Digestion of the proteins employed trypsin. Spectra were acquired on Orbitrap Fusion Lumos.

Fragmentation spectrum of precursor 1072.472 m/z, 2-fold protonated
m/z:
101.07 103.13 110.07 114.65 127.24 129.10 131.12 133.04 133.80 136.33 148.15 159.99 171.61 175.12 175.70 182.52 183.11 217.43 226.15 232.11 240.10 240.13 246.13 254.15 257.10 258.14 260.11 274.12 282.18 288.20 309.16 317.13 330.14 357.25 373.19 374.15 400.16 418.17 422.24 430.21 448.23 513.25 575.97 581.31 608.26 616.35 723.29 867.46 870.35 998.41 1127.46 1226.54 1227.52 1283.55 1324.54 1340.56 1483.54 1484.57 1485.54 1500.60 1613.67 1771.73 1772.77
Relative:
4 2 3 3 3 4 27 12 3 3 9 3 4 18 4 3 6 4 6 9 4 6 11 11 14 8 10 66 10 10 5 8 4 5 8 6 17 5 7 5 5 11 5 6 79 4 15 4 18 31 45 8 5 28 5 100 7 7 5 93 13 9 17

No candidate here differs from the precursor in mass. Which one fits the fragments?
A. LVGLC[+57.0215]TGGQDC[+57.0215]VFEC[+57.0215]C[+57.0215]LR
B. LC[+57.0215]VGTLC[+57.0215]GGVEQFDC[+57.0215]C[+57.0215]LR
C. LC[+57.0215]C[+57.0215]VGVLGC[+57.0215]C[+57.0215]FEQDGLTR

(B)
Matched fragment ions of the b and y series: 5 for A, 17 for B and 2 for C.

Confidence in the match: very high
Peaks accounted for: y1 at 175.12, y2 at 288.20, y3 at 448.23, y4 at 608.26, y5 at 723.29, y6 at 870.35, y7 at 998.41, y8 at 1127.46, y9 at 1226.54, y10 at 1283.55, y11 at 1340.56, y12 at 1500.60, y13 at 1613.67, y15 at 1771.73, b2 at 274.12, b3 at 373.19, b4 at 430.21, b5-H2O at 513.25, a2 at 246.13, int C[+57.0215]V-CO at 232.11, int VGT-H2O at 240.13, int VGT at 258.14, int C[+57.0215]V at 260.11, int C[+57.0215]VG at 317.13, int C[+57.0215]GGV at 374.15, int C[+57.0215]VGT at 418.17, Q immonium at 101.07, C(cam) immonium at 133.04